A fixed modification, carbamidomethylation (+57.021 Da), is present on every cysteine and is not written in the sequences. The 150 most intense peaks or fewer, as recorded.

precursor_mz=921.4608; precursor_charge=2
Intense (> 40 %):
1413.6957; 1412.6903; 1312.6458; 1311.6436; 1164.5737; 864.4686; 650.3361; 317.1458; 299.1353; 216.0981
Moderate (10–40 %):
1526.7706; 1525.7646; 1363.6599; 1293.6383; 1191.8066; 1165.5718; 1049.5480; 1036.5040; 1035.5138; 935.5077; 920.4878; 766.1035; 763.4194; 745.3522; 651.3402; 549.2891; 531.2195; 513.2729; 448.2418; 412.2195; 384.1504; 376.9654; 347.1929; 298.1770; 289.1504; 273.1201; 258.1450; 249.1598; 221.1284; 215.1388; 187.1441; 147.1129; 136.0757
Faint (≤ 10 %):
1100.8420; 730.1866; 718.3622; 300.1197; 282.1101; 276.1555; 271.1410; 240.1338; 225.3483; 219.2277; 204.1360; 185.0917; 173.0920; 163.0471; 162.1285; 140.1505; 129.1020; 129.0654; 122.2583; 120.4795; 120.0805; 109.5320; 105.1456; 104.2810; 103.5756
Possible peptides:
1. TNTLTFDNATITTTAEK (confidence 99%)
Mods: none
Formula: C78H128N20O31
Mass error: +0.9 ppm
Share of listed intensity explained: 74%
Termini: one end was not made by the enzyme
Annotated peaks: 120.0805 [imm F]; 129.1020 [y(1)-H2O]; 147.1129 [y(1)]; 173.0920 [internal-AT]; 187.1441 [internal-TL-CO]; 215.1388 [internal-TL]; 216.0981 [b(2)]; 258.1450 [y(2)-H2O]; 276.1555 [y(2)]; 289.1504 [a(3)]; 299.1353 [b(3)-H2O]; 300.1197 [b(3)-NH3]; 317.1458 [b(3)]; 347.1929 [y(3)]; 412.2195 [b(4)-H2O]; 448.2418 [y(4)]; 549.2891 [y(5)]; 650.3361 [y(6)]; 651.3402 [y(6) isotope]; 763.4194 [y(7)]; 864.4686 [y(8)]; 935.5077 [y(9)]; 1049.5480 [y(10)]; 1164.5737 [y(11)]; 1165.5718 [y(11) isotope]; 1293.6383 [b(12)]; 1311.6436 [y(12)]; 1312.6458 [y(12) isotope]; 1412.6903 [y(13)]; 1413.6957 [y(13) isotope]; 1525.7646 [y(14)]; 1526.7706 [y(14) isotope]

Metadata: In terms of species, the sample is from Prevotella intermedia ATCC 25611 = DSM 20706. The sample: strain: ATCC 25611. For digestion, trypsin was used. Recorded on Orbitrap Fusion Lumos.